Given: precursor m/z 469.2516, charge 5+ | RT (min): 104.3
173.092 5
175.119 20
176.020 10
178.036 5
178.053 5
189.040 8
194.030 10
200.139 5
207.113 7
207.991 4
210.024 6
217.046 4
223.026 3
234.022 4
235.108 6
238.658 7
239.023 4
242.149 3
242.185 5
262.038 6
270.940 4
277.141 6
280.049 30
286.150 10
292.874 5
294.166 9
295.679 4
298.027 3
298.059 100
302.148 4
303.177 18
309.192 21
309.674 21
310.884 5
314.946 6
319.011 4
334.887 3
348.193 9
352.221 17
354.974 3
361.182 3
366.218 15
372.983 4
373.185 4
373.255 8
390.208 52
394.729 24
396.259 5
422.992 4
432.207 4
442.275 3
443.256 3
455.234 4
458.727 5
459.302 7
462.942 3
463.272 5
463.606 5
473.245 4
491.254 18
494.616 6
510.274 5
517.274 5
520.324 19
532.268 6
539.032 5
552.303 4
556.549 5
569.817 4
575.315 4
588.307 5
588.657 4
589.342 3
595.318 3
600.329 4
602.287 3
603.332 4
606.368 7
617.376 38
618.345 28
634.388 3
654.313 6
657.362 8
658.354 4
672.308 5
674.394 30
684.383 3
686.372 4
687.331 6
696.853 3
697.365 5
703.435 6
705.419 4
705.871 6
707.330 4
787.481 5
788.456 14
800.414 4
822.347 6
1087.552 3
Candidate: TAKLQDFKSFLLKDSETSQR
Confidence in the match: 0.99
Also possible: none in contention
PTMs: none; Calculated mass: 2341.2278 Da; Bond coverage: 11 of 19; Protein match: Serine hydroxymethyltransferase, mitochondrial (SHMT2, P34897); Protein positions: 462-481; Protein's organism: Homo sapiens; Order not shown by the fragments: T1-A2, K3-D6, F7-K8, F10-L11, L12-K13, S15-E16
Peaks accounted for:
  390.21 y3
  175.12 y1
  491.25 y4
  303.18 y2
  286.15 y2-NH3
  348.19 internal-SFL
  657.36 b6
  532.27 y9²⁺
  705.87 y12²⁺
  822.35 y7
  510.27 b9²⁺
  396.26 b4-H2O
  697.37 y12-NH3²⁺
  173.09 b2
  373.19 y3-NH3
  707.33 y6
  473.25 y4-H2O
  602.29 y5-H2O
  696.85 y12-H2O²⁺

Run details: Species in the dataset: Homo sapiens and Mus musculus. Proteins were subjected to digestion with trypsin. Instrument: Q Exactive.